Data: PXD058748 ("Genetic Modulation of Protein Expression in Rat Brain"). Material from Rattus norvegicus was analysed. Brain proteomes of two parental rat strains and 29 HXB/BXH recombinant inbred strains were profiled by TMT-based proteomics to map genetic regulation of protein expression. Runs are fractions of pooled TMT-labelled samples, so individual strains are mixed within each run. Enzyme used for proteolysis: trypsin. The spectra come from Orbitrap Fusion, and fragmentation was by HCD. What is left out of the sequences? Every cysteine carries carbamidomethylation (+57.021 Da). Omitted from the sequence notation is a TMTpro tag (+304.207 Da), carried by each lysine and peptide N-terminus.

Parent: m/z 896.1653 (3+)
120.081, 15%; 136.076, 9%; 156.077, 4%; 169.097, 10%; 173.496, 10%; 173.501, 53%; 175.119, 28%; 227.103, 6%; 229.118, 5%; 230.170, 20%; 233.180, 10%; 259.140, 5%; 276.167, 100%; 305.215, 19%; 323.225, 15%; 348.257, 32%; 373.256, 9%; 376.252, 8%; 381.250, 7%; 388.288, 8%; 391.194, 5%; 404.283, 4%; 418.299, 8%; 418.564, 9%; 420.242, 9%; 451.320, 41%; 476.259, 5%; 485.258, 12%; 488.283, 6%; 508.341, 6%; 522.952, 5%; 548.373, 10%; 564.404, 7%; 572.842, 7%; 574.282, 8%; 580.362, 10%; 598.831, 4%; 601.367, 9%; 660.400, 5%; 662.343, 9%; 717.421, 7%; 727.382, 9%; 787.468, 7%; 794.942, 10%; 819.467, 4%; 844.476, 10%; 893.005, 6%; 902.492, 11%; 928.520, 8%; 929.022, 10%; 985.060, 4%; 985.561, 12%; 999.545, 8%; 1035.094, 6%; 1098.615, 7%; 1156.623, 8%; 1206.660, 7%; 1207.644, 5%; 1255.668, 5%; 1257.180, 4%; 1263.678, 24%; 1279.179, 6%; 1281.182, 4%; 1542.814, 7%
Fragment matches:
- y1 +R, 175.12
- y2 +T, 276.17
- y3 +D, 391.19
- y8, 902.49
- y9 +P, 999.55
- y10 +V, 1098.62
- y14, 1542.81
- b1 +A, 376.25
- b5, 660.40
- b6 +G, 717.42
- b10++, 572.84
- b14++, 794.94
- b15++ +V, 844.48
- b16++ +P, 893.01
- b17++ +A, 928.52
- b18++ +I, 985.06
- y2-NH3, 259.14
- a1, 348.26
- internal-VPAI, 381.25
- immonium F, 120.08
- intact tag, 305.22
- b17++ M+1, 929.02
Peptide candidates:
#1 AGGLGGLGTRPAFEVPAIVVEDTR (99%)
Modified residues: only the fixed ones
Calculated mass: 2685.4775 Da
Share of listed intensity explained: 43%
Bonds covered: 12 of 23
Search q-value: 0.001
Source protein: G protein-coupled receptor 162 (Gpr162, D4AAS1)
Taxon: Rattus norvegicus
Observed mass: 2685.474 Da
Residues the ladder does not order: G2-G5, L7-R10, P11-E14, V19-E21